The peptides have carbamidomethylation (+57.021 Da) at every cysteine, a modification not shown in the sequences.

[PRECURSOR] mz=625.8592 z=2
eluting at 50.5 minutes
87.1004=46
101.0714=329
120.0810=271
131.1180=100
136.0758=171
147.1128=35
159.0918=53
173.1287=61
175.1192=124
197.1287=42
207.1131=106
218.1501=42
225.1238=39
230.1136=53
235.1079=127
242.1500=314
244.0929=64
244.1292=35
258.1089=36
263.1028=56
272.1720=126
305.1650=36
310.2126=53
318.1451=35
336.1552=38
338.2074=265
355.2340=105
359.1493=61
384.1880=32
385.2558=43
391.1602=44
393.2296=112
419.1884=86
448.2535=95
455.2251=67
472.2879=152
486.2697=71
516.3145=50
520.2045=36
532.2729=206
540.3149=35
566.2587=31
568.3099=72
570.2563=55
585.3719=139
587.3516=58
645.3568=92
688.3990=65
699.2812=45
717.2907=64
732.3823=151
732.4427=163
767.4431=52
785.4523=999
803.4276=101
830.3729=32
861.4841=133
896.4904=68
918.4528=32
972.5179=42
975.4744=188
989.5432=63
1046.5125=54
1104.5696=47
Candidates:
#1 (-17.03)-QILQPTANALAK [99%]
Modified residues: cyclisation to pyroglutamate on the N-terminus
Calculated mass: 1249.7030 Da
Error: +0.6 ppm
Intensity explained: 41%
Cleavages seen: 8 of 11
Taxon: Synechocystis sp.
Order not fixed by the main ion series: Q1-I2, N8-L10
Peak labels: 101.0714 imm. Q, 147.1128 y1, 197.1287 a2, 207.1131 b2-H2O, 218.1501 y2, 225.1238 b2, 310.2126 a3, 338.2074 b3, 355.2340 internal-ILQ, 384.1880 internal-PTAN, 393.2296 y8++, 448.2535 b4-H2O, 455.2251 internal-PTANA, 516.3145 y5, 568.3099 internal-PTANAL, 587.3516 y6, 688.3990 y7, 767.4431 y8-H2O, 785.4523 y8, 896.4904 y9-NH3
Apparently also in the isolation window: FDQEFLSLPR, 2+, precursor 626.32. Ions: 175.1192 y1, 263.1028 b2, 272.1720 y2, 385.2558 y3, 391.1602 b3, 472.2879 y4, 520.2045 b4, 585.3719 y5, 732.4427 y6, 861.4841 y7, 989.5432 y8, 1104.5696 y9

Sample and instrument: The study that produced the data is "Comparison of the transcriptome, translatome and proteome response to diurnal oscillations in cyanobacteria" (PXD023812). The analysed material came from Synechocystis sp. PCC 6803 substr. GT-I. Experimental condition: strain: PCC 6803 substrain GT-I; material: cells; medium: BG-11; setting: turbidostat photobioreactor, artificial day-night light regime, 7% CO2. Digestion of the proteins employed trypsin. Measured on Q Exactive HF (HCD).